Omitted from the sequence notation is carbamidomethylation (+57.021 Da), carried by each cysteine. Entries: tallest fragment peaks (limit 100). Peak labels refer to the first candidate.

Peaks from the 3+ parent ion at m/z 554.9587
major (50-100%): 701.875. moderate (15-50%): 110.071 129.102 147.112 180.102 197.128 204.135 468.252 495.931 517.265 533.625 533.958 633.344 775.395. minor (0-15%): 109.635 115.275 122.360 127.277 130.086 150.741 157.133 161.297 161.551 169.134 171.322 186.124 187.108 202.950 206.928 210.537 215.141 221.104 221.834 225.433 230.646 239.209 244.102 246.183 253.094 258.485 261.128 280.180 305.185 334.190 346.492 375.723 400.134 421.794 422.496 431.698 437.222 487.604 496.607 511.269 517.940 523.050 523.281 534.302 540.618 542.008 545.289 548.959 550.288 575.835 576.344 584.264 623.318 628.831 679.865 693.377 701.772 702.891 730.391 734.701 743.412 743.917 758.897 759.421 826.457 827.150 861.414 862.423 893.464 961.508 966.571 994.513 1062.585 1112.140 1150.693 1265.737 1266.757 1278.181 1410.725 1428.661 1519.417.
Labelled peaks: 147.112 y1+ +K | 204.135 y2+ +G | 305.185 y3+ +T | 575.835 y11++ | 633.344 y12++ +D | 701.875 y13++ +H | 468.252 y13+++ | 775.395 y14++ +M(+15.99) | 517.265 y14+++ | 261.128 b2+ +IM(+15.99) | 623.318 b11++ | 758.897 b14++ +LTG | 129.102 y1-H2O+ | 130.086 y1-NH3+ | 186.124 y2-H2O+ | 187.108 y2-NH3+ | 1062.585 y10-NH3+ | 197.128 b2-CH4SO+ | 334.190 b3-CH4SO+ | 533.625 parent-CH4SO+++ | 548.959 parent-H2O+++ | 110.071 Imm-H | 533.958 parent-CH4SO+++ M+1
What it could be:
- IM(+15.99)HDAIGFRSTLTGK: 99%
Mods: oxidation on M2; Chemical formula: C72H119N21O22S; Theoretical neutral mass: 1661.8559 Da; Mass error: -1.0 ppm; Protein: Bis(monoacylglycero)phosphate synthase CLN5 (CLN5, O75503); Residues: 115-129; Species: Homo sapiens

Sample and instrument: Sample organism: Homo sapiens. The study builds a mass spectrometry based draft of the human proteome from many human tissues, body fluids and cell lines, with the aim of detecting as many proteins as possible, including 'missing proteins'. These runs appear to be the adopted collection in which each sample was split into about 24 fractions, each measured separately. Digestion: trypsin. The method of fragmentation was HCD.